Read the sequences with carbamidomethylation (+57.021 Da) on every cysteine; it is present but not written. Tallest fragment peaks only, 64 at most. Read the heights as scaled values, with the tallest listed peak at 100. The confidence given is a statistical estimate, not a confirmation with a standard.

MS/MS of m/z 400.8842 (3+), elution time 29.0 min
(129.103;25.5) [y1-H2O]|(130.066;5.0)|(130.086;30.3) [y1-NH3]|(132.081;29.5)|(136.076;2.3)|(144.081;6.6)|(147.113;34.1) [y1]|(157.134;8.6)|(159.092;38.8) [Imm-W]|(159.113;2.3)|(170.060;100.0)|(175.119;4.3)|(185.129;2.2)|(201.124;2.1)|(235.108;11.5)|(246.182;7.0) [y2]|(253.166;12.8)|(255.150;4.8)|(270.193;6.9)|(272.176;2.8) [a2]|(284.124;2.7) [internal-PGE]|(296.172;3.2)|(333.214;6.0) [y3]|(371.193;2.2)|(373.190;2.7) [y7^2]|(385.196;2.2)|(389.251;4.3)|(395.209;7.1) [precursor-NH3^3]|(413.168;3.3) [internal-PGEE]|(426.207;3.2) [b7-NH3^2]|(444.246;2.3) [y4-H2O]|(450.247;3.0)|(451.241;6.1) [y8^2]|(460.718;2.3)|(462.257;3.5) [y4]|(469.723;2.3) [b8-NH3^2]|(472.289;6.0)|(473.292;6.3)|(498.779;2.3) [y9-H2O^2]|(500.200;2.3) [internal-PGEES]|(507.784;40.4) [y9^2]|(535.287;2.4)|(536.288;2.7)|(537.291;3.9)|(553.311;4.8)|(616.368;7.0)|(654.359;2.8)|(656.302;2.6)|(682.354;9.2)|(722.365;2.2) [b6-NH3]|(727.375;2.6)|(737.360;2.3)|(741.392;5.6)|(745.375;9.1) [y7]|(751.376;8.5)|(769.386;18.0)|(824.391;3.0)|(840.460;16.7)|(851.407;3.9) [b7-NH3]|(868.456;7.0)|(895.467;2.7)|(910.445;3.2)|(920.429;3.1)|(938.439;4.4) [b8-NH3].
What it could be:
1. WLRPGEESVK [0.99]
Molecular formula: C54H85N15O16
Mass error: +0.7 ppm
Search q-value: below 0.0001
Protein match: Fructose-bisphosphate aldolase (fba, A0AA86ALR9)
Residues the ladder does not order: P4-E6

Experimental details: The study's record names Sulfurospirillum multivorans and Sulfurospirillum cavolei NBRC 109482. Sample conditions: material: cells; extract: crude extract, short SDS gel cleanup. enzyme=trypsin. Instrument used: Orbitrap Fusion. Fragmentation used: HCD.